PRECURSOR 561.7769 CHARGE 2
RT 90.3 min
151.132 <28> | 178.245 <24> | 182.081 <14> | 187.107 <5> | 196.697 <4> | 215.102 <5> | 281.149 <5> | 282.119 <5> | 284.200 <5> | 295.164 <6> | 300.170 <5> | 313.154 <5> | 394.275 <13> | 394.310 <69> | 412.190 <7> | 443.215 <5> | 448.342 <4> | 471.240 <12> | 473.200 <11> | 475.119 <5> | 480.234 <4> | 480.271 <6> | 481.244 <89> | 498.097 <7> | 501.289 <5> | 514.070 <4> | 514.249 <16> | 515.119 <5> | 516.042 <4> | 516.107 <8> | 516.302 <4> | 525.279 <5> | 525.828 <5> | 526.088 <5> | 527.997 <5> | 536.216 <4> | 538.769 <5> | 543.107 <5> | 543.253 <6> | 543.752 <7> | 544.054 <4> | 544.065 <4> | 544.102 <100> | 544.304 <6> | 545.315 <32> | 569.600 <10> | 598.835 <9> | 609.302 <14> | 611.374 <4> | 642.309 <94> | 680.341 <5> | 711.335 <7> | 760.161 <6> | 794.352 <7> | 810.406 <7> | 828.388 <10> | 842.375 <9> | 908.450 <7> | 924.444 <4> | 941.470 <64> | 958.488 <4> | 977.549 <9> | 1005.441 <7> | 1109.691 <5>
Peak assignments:
  182.081 y1
  295.164 y2
  481.244 y3
  609.302 y4
  680.341 y5
  908.450 y7
  215.102 b2
  443.215 b4
  514.249 b5
  642.309 b6
  828.388 b7
  941.470 b8
  924.444 b8-NH3
  187.107 a2
First choice: DVLDAQWLY [99%]
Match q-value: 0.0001; Species: Homo sapiens; Observed mass: 1121.539 Da; Stretches of unproven order: D1-V2, L3-D4

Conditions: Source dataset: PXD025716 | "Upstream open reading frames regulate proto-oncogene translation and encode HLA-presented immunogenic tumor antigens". The biological material was derived from Homo sapiens. Sample details: material: CD34-enriched hematopoietic progenitor cells from mobilized blood; clinical group: benign (no hematological malignancy); extract: HLA class I peptides (W6/32 immunoaffinity); method: nano-LC-MS/MS, Orbitrap Fusion Lumos, CID, positive. A protease was not used on the sample before the peptides were measured. Fragmentation was done with CID.